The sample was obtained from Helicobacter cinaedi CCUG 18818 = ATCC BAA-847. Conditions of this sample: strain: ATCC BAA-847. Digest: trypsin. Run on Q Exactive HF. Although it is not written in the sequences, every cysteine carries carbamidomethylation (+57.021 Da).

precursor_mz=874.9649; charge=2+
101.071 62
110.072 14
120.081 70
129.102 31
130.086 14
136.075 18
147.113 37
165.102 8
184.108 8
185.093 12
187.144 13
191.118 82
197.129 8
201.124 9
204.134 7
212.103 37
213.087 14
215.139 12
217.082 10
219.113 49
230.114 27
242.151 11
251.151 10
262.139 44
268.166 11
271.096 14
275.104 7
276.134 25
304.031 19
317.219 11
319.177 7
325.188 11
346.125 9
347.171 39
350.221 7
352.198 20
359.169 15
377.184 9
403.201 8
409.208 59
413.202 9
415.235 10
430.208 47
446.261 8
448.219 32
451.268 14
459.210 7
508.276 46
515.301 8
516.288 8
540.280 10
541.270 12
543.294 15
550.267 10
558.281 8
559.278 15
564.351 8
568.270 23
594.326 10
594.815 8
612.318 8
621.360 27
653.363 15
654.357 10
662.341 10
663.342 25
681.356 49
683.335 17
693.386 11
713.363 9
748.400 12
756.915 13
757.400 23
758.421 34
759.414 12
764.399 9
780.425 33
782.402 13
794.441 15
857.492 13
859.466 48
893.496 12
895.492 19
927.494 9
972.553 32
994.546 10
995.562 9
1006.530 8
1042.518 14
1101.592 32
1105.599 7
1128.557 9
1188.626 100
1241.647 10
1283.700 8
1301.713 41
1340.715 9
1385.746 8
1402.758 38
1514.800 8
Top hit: AFQTLSEITHIVFDK [high]
PTMs: none; Mass error: +0.4 ppm; Intensity explained: 65%; Cleavages seen: 13 of 14; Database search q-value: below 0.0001
Explained peaks: immonium Q (101.071), immonium H (110.072), immonium F (120.081), y1-18 (129.102), y1-17 (130.086), y1 (147.113), internal TL-28 (187.144), a2 (191.118), internal TL-18 (197.129), internal LS (201.124), internal QT-18 (212.103), internal TL (215.139), internal SE (217.082), b2 (219.113), internal QT (230.114), internal HI (251.151), y2 (262.139), internal FQ (276.134), a3 (319.177), b3 (347.171), internal HIV (350.221), internal ITH (352.198), internal FQT-18 (359.169), internal FQT (377.184), y3 (409.208), b4-18 (430.208), b4 (448.219), internal THIV (451.268), y4 (508.276), b5-18 (543.294), y10^2+ (594.815), b11-18^2+ (612.318), y5 (621.360), y13-17^2+ (757.400), y6 (758.421), y7 (859.466), y8 (972.553), y9 (1101.592), y10 (1188.626), b11 (1241.647), y11-18 (1283.700), y11 (1301.713), b12 (1340.715), y12 (1402.758)